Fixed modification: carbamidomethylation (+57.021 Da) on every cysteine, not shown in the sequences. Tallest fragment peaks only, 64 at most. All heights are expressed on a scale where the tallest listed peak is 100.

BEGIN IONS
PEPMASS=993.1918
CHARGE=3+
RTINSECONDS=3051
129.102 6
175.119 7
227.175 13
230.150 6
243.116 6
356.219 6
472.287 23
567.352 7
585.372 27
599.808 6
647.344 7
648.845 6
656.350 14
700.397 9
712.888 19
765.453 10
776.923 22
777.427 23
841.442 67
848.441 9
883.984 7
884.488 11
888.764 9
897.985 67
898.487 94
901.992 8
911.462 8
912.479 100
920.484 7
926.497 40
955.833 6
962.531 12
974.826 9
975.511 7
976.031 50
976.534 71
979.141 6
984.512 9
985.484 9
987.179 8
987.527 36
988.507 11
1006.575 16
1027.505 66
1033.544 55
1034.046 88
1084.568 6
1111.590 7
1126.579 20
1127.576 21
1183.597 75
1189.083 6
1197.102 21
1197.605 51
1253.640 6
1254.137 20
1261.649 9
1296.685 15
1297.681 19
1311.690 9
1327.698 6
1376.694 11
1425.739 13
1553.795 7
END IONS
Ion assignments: 175.119 [y1 +R] | 472.287 [y4 +PVT] | 700.397 [y6 +DL] | 912.479 [y8 +PD] | 1027.505 [y9 +D] | 1126.579 [y10 +V] | 1183.597 [y11 +G] | 1296.685 [y12 +L] | 648.845 [y12(2+)] | 1425.739 [y13 +E] | 1553.795 [y14 +Q] | 227.175 [b2 +LL] | 356.219 [b3 +E] | 1111.590 [b9] | 599.808 [b10(2+) +S] | 1311.690 [b11 +L] | 656.350 [b11(2+)] | 712.888 [b12(2+) +L] | 776.923 [b13(2+) +Q] | 841.442 [b14(2+) +E] | 897.985 [b15(2+) +L] | 926.497 [b16(2+) +G] | 976.031 [b17(2+) +V] | 1033.544 [b18(2+) +D] | 1197.102 [b21(2+) +PDD] | 1253.640 [b22(2+) +L] | 567.352 [b5-18] | 647.344 [b11-18(2+)] | 987.179 [parent-18(3+)] | 987.527 [parent-17(3+)] | 230.150 [int. TK] | 777.427 [b13(2+) iso1] | 898.487 [b15(2+) iso1] | 976.534 [b17(2+) iso1] | 1034.046 [b18(2+) iso1] | 1127.576 [y10 iso1] | 1197.605 [b21(2+) iso1] | 1297.681 [y12 iso1]
Putative IDs:
1. LLETKPEYHSLLQELGVDPDDLPVTR 99%
Molecular formula: C133H213N33O44
Theoretical neutral mass: 2976.5444 Da
Precursor mass error: +3.1 ppm
Intensity explained: 82%
Observed mass: 2976.554 Da

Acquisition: Sample details: run type: standard. Frag. method: HCD. The peptides are synthetic standards.